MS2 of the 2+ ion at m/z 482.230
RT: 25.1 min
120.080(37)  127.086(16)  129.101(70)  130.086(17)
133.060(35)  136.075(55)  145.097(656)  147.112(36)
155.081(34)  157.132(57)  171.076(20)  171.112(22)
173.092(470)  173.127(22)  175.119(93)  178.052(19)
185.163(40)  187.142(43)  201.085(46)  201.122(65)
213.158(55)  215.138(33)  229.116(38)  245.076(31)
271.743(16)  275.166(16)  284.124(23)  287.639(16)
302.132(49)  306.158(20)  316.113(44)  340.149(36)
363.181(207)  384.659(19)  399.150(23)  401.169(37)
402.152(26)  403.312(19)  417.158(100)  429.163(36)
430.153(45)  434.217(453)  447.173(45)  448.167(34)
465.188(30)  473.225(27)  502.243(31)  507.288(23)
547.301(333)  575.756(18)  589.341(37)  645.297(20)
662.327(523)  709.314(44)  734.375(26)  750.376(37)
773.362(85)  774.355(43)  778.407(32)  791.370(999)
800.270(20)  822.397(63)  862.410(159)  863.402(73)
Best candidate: TAEDIAGMR
Posterior probability: 0.99
Other candidates: none close
PTMs: none | Share of listed intensity explained: 76% | Backbone bonds with an ion: 8 of 8 | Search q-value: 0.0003 | Precursor neutral mass: 962.445 Da
Interpreted peaks:
120.080(37)(?)  127.086(16)(?)  129.101(70)(?)  130.086(17)(?)
133.060(35)(?)  136.075(55)(?)  145.097(656)(a(2))  147.112(36)(?)
155.081(34)(b(2)-H2O)  157.132(57)(?)  171.076(20)(?)  171.112(22)(?)
173.092(470)(b(2))  173.127(22)(?)  175.119(93)(y(1))  178.052(19)(?)
185.163(40)(?)  187.142(43)(?)  201.085(46)(int AE)  201.122(65)(int DI-CO)
213.158(55)(?)  215.138(33)(?)  229.116(38)(int DI)  245.076(31)(int ED)
271.743(16)(?)  275.166(16)(?)  284.124(23)(b(3)-H2O)  287.639(16)(?)
302.132(49)(b(3))  306.158(20)(y(2))  316.113(44)(int AED)  340.149(36)(?)
363.181(207)(y(3))  384.659(19)(?)  399.150(23)(b(4)-H2O)  401.169(37)(?)
402.152(26)(?)  403.312(19)(?)  417.158(100)(b(4))  429.163(36)(?)
430.153(45)(?)  434.217(453)(y(4))  447.173(45)(?)  448.167(34)(?)
465.188(30)(?)  473.225(27)(p-H2O 2+)  502.243(31)(?)  507.288(23)(?)
547.301(333)(y(5))  575.756(18)(?)  589.341(37)(?)  645.297(20)(y(6)-NH3)
662.327(523)(y(6))  709.314(44)(?)  734.375(26)(?)  750.376(37)(?)
773.362(85)(y(7)-H2O)  774.355(43)(?)  778.407(32)(?)  791.370(999)(y(7))
800.270(20)(?)  822.397(63)(?)  862.410(159)(y(8))  863.402(73)(?)

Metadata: Peptides were produced with trypsin as the protease. The mass spectrometer used was LTQ Orbitrap Elite, with HCD as the fragmentation method.